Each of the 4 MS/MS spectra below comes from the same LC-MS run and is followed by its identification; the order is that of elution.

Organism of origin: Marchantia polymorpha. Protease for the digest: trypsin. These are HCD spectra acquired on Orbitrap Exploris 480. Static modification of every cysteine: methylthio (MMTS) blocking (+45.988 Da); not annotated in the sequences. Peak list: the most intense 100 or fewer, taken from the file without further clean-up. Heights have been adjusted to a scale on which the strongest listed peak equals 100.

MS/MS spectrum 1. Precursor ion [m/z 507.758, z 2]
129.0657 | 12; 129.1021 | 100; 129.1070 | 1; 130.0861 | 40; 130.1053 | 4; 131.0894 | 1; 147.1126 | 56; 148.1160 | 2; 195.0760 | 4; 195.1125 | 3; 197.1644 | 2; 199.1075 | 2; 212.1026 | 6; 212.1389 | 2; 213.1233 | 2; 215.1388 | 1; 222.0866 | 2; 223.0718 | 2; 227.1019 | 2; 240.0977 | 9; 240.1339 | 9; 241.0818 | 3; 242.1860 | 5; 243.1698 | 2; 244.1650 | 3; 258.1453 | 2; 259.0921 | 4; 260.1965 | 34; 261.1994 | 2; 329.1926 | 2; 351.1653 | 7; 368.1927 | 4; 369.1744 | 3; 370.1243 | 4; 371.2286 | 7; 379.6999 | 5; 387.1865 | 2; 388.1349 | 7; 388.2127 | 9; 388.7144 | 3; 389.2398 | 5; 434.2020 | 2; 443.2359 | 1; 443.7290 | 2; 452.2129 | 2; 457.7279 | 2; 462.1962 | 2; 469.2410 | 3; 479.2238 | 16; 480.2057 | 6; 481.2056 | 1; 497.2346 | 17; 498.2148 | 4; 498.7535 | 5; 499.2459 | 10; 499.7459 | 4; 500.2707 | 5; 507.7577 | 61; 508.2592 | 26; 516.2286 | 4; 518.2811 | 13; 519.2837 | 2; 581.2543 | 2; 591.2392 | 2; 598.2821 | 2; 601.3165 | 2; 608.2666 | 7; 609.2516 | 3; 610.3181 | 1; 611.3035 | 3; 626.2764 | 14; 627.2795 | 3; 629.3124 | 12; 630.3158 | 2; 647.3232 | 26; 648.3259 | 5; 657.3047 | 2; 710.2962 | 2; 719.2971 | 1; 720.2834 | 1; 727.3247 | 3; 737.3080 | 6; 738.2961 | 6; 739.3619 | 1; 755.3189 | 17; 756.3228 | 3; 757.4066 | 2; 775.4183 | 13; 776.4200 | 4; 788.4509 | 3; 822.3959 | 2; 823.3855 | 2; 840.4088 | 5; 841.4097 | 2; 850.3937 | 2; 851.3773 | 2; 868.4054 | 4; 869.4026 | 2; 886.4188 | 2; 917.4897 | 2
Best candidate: (-17.03)-QQKEEELK (confidence 99%)
Peak assignments: [(147.1126, "y1"), (260.1965, "y2"), (389.2398, "y3"), (518.2811, "y4"), (647.3232, "y5"), (775.4183, "y6"), (388.2127, "y6(2+)"), (240.0977, "b2"), (368.1927, "b3"), (497.2346, "b4"), (626.2764, "b5"), (755.3189, "b6"), (868.4054, "b7"), (129.1021, "y1-H2O"), (130.0861, "y1-NH3"), (242.1860, "y2-H2O"), (243.1698, "y2-NH3"), (371.2286, "y3-H2O"), (500.2707, "y4-H2O"), (629.3124, "y5-H2O"), (757.4066, "y6-H2O"), (379.6999, "y6-NH3(2+)"), (443.2359, "y7-H2O(2+)"), (443.7290, "y7-NH3(2+)"), (222.0866, "b2-H2O"), (223.0718, "b2-NH3"), (351.1653, "b3-NH3"), (479.2238, "b4-H2O"), (480.2057, "b4-NH3"), (608.2666, "b5-H2O"), (609.2516, "b5-NH3"), (737.3080, "b6-H2O"), (738.2961, "b6-NH3"), (850.3937, "b7-H2O"), (851.3773, "b7-NH3"), (212.1026, "a2"), (469.2410, "a4"), (598.2821, "a5"), (727.3247, "a6"), (840.4088, "a7"), (498.7535, "parent-H2O(2+)"), (499.2459, "parent-NH3(2+)"), (507.7577, "parent(2+)"), (240.1339, "int. KE-H2O"), (241.0818, "int. EE-H2O"), (258.1453, "int. KE"), (259.0921, "int. EE"), (369.1744, "int. KEE-H2O"), (370.1243, "int. EEE-H2O"), (387.1865, "int. KEE"), (388.1349, "int. EEE"), (516.2286, "int. KEEE"), (130.1053, "y1-H2O 13C"), (131.0894, "y1-NH3 13C"), (148.1160, "y1 13C"), (261.1994, "y2 13C"), (388.7144, "y6(2+) 13C"), (481.2056, "b4-NH3 13C"), (499.7459, "parent-NH3(2+) 13C"), (508.2592, "parent(2+) 13C"), (519.2837, "y4 13C"), (627.2795, "b5 13C"), (630.3158, "y5-H2O 13C"), (648.3259, "y5 13C"), (756.3228, "b6 13C"), (776.4200, "y6 13C"), (841.4097, "a7 13C"), (869.4026, "b7 13C")]

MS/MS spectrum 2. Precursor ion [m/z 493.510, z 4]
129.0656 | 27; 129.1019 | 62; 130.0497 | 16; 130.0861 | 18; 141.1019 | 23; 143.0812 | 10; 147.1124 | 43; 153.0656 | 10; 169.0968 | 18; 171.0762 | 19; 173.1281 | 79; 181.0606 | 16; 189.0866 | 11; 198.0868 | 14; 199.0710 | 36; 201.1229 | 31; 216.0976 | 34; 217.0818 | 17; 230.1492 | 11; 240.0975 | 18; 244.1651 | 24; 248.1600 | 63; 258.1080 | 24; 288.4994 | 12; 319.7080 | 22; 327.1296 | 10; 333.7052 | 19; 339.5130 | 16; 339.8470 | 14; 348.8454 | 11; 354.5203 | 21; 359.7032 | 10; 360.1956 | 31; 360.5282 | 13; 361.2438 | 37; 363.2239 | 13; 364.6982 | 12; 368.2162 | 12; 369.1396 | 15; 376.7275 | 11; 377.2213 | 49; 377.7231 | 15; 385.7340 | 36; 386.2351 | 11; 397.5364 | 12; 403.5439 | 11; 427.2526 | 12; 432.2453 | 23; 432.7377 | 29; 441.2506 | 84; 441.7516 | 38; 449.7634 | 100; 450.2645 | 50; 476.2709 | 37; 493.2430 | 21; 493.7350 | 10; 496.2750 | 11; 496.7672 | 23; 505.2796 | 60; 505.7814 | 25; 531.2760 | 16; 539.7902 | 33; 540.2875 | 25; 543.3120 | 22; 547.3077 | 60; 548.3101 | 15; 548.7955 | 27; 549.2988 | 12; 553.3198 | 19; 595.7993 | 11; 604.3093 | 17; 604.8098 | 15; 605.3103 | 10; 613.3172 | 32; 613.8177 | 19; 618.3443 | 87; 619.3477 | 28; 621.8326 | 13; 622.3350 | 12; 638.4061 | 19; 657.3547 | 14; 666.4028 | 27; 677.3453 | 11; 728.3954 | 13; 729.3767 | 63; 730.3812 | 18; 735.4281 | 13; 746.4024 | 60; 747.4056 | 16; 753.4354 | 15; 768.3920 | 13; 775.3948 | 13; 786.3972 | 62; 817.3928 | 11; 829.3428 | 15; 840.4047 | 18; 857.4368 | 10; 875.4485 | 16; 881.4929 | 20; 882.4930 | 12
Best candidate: KRGPNISQQSEQAADLTK (confidence 99%)
Peak assignments: [(147.1124, "y1"), (248.1600, "y2"), (361.2438, "y3"), (476.2709, "y4"), (547.3077, "y5"), (618.3443, "y6"), (746.4024, "y7"), (875.4485, "y8"), (553.3198, "b5"), (666.4028, "b6"), (333.7052, "b6(2+)"), (753.4354, "b7"), (377.2213, "b7(2+)"), (881.4929, "b8"), (441.2506, "b8(2+)"), (505.2796, "b9(2+)"), (548.7955, "b10(2+)"), (613.3172, "b11(2+)"), (677.3453, "b12(2+)"), (129.1019, "y1-H2O"), (130.0861, "y1-NH3"), (230.1492, "y2-H2O"), (728.3954, "y7-H2O"), (729.3767, "y7-NH3"), (364.6982, "y7-H2O(2+)"), (857.4368, "y8-H2O"), (735.4281, "b7-H2O"), (368.2162, "b7-H2O(2+)"), (432.2453, "b8-H2O(2+)"), (432.7377, "b8-NH3(2+)"), (496.2750, "b9-H2O(2+)"), (496.7672, "b9-NH3(2+)"), (539.7902, "b10-H2O(2+)"), (604.3093, "b11-H2O(2+)"), (638.4061, "a6"), (143.0812, "int. AA"), (173.1281, "int. IS-CO"), (189.0866, "int. SE-CO"), (198.0868, "int. SQ-H2O"), (199.0710, "int. SE-H2O"), (201.1229, "int. IS"), (216.0976, "int. SQ"), (217.0818, "int. SE"), (240.0975, "int. EQ-H2O"), (258.1080, "int. EQ"), (377.7231, "b7(2+) 13C"), (441.7516, "b8(2+) 13C"), (505.7814, "b9(2+) 13C"), (540.2875, "b10-H2O(2+) 13C"), (548.3101, "y5 13C"), (549.2988, "b10(2+) 13C"), (604.8098, "b11-H2O(2+) 13C"), (605.3103, "b11-H2O(2+) 13C2"), (613.8177, "b11(2+) 13C"), (619.3477, "y6 13C"), (730.3812, "y7-NH3 13C"), (747.4056, "y7 13C"), (882.4930, "b8 13C")]

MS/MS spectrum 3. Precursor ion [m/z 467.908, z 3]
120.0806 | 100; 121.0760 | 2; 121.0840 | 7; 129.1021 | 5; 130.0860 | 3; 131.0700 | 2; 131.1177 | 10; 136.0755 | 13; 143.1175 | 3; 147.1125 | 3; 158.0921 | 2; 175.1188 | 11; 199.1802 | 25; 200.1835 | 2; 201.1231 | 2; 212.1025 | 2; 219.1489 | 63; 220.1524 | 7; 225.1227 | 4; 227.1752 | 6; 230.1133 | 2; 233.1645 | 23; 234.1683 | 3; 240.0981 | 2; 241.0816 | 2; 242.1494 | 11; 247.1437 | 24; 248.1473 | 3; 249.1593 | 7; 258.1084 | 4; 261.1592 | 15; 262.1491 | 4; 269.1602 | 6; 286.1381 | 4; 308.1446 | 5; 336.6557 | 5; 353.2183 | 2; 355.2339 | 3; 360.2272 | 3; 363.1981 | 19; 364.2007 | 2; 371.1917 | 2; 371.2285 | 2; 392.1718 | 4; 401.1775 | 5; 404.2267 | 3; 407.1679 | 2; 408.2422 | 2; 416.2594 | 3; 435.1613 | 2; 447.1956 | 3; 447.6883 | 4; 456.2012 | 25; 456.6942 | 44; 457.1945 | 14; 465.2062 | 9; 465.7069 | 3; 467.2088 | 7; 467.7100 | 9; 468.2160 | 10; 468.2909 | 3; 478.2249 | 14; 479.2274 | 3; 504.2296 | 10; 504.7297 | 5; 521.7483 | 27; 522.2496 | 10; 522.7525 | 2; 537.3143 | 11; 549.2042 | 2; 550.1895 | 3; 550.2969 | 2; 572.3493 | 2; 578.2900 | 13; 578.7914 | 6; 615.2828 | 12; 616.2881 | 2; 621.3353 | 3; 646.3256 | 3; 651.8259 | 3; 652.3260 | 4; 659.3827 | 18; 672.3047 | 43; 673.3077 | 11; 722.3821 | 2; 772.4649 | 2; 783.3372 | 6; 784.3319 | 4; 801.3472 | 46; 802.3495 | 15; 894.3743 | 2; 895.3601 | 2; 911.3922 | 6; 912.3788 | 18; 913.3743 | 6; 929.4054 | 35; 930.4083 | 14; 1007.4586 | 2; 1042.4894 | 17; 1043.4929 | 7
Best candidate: VFLLQEGHDTSR (confidence 99%)
Protein match: Major facilitator superfamily (MFS) profile domain-containing protein (AXG93_4542s1250, A0A176W0K9); Location: 426-437
Peak assignments: [(175.1188, "y1"), (262.1491, "y2"), (363.1981, "y3"), (478.2249, "y4"), (615.2828, "y5"), (308.1446, "y5(2+)"), (672.3047, "y6"), (336.6557, "y6(2+)"), (801.3472, "y7"), (401.1775, "y7(2+)"), (929.4054, "y8"), (465.2062, "y8(2+)"), (1042.4894, "y9"), (521.7483, "y9(2+)"), (578.2900, "y10(2+)"), (651.8259, "y11(2+)"), (247.1437, "b2"), (360.2272, "b3"), (158.0921, "y1-NH3"), (783.3372, "y7-H2O"), (392.1718, "y7-H2O(2+)"), (911.3922, "y8-H2O"), (912.3788, "y8-NH3"), (456.2012, "y8-H2O(2+)"), (456.6942, "y8-NH3(2+)"), (219.1489, "a2"), (199.1802, "int. LL-CO"), (227.1752, "int. LL"), (230.1133, "int. QE-CO"), (233.1645, "int. FL-CO"), (240.0981, "int. QE-H2O"), (242.1494, "int. LQ"), (258.1084, "int. QE"), (261.1592, "int. FL"), (355.2339, "int. LLQ"), (371.1917, "int. LQE"), (120.0806, "immonium F"), (121.0840, "immonium F 13C"), (200.1835, "int. LL-CO 13C"), (220.1524, "a2 13C"), (234.1683, "int. FL-CO 13C"), (248.1473, "b2 13C"), (364.2007, "y3 13C"), (457.1945, "y8-NH3(2+) 13C"), (465.7069, "y8(2+) 13C"), (479.2274, "y4 13C"), (522.2496, "y9(2+) 13C"), (522.7525, "y9(2+) 13C2"), (578.7914, "y10(2+) 13C"), (616.2881, "y5 13C"), (652.3260, "y11(2+) 13C"), (673.3077, "y6 13C"), (802.3495, "y7 13C"), (913.3743, "y8-NH3 13C"), (930.4083, "y8 13C"), (1043.4929, "y9 13C")]

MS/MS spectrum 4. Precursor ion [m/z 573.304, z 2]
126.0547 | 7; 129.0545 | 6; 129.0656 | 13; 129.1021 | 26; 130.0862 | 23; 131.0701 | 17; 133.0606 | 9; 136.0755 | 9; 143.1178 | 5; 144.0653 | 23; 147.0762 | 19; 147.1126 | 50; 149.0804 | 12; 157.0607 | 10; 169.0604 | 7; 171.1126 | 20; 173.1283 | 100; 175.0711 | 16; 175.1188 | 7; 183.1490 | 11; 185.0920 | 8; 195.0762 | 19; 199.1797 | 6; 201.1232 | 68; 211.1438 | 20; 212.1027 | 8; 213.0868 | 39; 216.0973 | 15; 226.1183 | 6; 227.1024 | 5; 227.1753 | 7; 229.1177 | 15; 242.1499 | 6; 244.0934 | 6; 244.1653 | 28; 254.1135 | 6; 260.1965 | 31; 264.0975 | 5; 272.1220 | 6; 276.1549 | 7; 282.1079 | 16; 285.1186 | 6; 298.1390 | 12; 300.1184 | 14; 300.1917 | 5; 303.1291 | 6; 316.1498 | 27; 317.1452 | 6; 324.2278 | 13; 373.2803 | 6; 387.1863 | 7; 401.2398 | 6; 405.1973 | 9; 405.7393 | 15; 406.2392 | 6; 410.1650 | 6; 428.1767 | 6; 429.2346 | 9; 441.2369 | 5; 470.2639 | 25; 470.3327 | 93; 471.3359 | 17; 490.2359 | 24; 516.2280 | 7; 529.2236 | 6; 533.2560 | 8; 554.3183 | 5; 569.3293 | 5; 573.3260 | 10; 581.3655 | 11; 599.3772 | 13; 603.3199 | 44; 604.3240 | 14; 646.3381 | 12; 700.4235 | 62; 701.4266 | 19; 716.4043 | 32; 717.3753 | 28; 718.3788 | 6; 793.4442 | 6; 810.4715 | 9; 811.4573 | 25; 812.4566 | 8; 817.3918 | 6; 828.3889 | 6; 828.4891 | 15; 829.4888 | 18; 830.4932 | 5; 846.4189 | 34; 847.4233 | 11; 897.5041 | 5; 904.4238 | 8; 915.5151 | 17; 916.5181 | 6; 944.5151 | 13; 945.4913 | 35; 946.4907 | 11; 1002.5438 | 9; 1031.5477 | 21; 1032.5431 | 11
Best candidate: (+42.01)-TSSQTEPLLK (confidence 99%)
Protein match: Protein SSUH2 homolog (MARPO_0040s0094, A0A2R6X2V7); Location: 2-11
Peak assignments: [(147.1126, "y1"), (260.1965, "y2"), (373.2803, "y3"), (470.3327, "y4"), (599.3772, "y5"), (300.1917, "y5(2+)"), (700.4235, "y6"), (828.4891, "y7"), (915.5151, "y8"), (1002.5438, "y9"), (144.0653, "b1"), (129.1021, "y1-H2O"), (130.0862, "y1-NH3"), (581.3655, "y5-H2O"), (810.4715, "y7-H2O"), (811.4573, "y7-NH3"), (405.7393, "y7-H2O(2+)"), (897.5041, "y8-H2O"), (213.0868, "b2-H2O"), (300.1184, "b3-H2O"), (428.1767, "b4-H2O"), (529.2236, "b5-H2O"), (285.1186, "int. SSQ-H2O"), (303.1291, "int. SSQ"), (317.1452, "int. SQT"), (324.2278, "int. PLL"), (441.2369, "int. TEPL"), (406.2392, "y7-H2O(2+) 13C"), (471.3359, "y4 13C"), (701.4266, "y6 13C"), (812.4566, "y7-NH3 13C"), (916.5181, "y8 13C")]